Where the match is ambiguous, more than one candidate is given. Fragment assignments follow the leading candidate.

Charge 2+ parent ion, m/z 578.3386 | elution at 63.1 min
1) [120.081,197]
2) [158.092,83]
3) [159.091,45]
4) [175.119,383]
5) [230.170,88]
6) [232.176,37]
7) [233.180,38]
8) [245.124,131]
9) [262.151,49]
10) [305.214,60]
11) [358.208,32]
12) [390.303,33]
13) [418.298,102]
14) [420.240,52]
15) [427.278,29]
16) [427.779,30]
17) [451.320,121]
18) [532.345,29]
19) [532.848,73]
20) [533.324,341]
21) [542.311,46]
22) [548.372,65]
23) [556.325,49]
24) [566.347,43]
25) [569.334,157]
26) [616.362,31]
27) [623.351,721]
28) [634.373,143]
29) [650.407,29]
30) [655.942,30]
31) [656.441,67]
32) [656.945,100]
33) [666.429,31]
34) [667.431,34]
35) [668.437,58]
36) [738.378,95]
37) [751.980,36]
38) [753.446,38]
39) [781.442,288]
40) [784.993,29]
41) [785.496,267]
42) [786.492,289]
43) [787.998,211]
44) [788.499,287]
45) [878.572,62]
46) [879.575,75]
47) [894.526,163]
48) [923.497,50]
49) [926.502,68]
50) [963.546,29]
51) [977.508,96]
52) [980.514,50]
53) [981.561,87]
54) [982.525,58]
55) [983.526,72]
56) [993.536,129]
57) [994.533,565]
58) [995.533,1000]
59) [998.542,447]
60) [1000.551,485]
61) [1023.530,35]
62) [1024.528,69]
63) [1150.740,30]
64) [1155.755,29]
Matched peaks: y_1+ +R at 175.119, y_2+ +S at 262.151, y_5+ +TFL at 623.351, y_6+ +D at 738.378, b_1+ +[TMTpro]-L at 418.298, b_2+ +D at 533.324, b_3+ +T at 634.373, b_4+ +F at 781.442, b_5+ +L at 894.526, b_6+ +S at 981.561, y_1-NH3+ at 158.092, y_2-NH3+ at 245.124, y_3-NH3+ at 358.208, b_3-H2O+ at 616.362, b_6-H2O+ at 963.546, a_1+ at 390.303, a_4+ at 753.446, precursor-H2O++ at 569.334, immonium F at 120.081, tag ion at 305.214
Assignment: [TMTpro]-LDTFLSR (prob. 98%)
Modified residues: a TMTpro tag on the N-terminus | Chemical formula: C46[13C]7H87N11[15N]2O15 | Monoisotopic mass: 1154.6620 Da | Error: +0.5 ppm | Intensity explained: 36% | Residues the ladder does not order: none

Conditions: The biological material was derived from Mus musculus. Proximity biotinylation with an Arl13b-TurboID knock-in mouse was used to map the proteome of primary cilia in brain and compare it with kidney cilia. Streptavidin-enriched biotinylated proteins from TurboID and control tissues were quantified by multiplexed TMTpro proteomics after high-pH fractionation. Sample conditions: extract: streptavidin-enriched biotinylated proteins; fraction: fraction 10. The peptides result from digestion with trypsin. Fragmentation: HCD.